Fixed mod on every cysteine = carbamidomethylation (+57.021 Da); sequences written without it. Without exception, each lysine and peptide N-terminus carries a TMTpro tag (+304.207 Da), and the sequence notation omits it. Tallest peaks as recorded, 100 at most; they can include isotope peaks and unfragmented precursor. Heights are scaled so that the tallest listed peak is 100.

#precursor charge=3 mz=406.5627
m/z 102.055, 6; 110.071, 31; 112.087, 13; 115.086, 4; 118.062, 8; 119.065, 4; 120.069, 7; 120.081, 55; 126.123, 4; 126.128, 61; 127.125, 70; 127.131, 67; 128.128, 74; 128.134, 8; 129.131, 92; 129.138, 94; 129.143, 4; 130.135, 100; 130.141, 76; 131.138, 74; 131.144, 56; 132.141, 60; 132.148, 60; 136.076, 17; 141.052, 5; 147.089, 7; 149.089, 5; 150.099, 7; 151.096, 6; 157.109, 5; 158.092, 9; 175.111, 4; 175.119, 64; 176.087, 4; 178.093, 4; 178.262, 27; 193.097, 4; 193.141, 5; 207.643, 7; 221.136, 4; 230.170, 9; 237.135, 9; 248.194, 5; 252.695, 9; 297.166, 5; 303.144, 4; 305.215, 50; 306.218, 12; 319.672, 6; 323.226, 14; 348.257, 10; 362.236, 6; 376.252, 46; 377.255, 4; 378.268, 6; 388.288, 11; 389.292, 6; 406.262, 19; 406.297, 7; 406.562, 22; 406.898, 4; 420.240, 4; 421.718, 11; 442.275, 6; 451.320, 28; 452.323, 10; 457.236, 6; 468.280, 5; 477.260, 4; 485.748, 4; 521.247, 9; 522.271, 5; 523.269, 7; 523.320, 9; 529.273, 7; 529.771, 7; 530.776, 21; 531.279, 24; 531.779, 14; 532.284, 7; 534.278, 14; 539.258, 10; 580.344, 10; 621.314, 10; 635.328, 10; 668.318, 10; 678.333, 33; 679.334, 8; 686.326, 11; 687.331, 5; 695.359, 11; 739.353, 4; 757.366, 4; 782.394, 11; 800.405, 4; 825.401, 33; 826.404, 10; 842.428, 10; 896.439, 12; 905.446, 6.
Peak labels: 175.12 is y1; 319.67 is y5++; 695.36 is y6; 842.43 is y7; 421.72 is y7++; 376.25 is b1; 523.32 is b2; 580.34 is b3; 157.11 is y1-H2O; 158.09 is y1-NH3; 477.26 is y3-NH3; 534.28 is y4-NH3; 621.31 is y5-NH3; 678.33 is y6-NH3; 825.40 is y7-NH3; 348.26 is a1; 406.56 is parent+++; 112.09 is R-NH3 immonium; 120.08 is F immonium; 136.08 is Y immonium; 305.22 is intact tag; 126.12 is tag reporter; 126.13 is tag reporter; 127.13 is tag reporter; 127.13 is tag reporter; 128.13 is tag reporter; 128.13 is tag reporter; 129.13 is tag reporter; 129.14 is tag reporter; 129.14 is tag reporter; 130.14 is tag reporter; 130.14 is tag reporter; 131.14 is tag reporter; 131.14 is tag reporter; 132.14 is tag reporter; 132.15 is tag reporter; 306.22 is intact tag 13C; 377.26 is b1 13C; 406.90 is parent+++ 13C; 679.33 is y6-NH3 13C; 826.40 is y7-NH3 13C
Proposed sequence: AFGSGYRR (prob. 95%)
PTMs: only the fixed ones | Cleavages seen: 4 of 7 | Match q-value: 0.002 | Protein: Eukaryotic translation initiation factor 4B (Eif4b, Q8BGD9) | Species: Mus musculus | Observed mass: 1216.666 Da

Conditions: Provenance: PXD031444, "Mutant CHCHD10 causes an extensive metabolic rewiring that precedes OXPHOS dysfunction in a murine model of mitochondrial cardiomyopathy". The sample was prepared from Mus musculus. Digested with trypsin. Data were collected with HCD fragmentation on Orbitrap Fusion Lumos.